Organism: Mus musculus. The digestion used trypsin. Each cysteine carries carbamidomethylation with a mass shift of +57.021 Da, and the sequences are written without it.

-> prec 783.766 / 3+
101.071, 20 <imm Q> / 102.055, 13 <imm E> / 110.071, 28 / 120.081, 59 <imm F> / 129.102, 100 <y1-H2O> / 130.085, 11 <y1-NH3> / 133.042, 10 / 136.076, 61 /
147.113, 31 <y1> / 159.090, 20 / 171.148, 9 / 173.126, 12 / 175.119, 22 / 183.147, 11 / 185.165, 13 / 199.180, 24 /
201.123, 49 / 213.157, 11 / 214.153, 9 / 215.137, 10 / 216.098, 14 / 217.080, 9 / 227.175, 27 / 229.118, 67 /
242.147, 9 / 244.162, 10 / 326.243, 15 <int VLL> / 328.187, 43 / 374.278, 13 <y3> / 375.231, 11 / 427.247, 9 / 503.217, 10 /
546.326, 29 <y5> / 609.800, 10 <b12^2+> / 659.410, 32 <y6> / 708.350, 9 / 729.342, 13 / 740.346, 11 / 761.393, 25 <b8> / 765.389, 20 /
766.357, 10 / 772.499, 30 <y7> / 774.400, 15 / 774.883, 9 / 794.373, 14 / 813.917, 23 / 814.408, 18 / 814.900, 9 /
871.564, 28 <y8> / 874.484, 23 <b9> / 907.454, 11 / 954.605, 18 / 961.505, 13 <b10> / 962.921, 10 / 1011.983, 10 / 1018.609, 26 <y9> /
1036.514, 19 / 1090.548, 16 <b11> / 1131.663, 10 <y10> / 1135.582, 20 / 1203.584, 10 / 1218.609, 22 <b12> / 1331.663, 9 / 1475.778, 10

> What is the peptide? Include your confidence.
KFVGGSGQISEQIM[Oxidation]VLLGDKVK, 0.99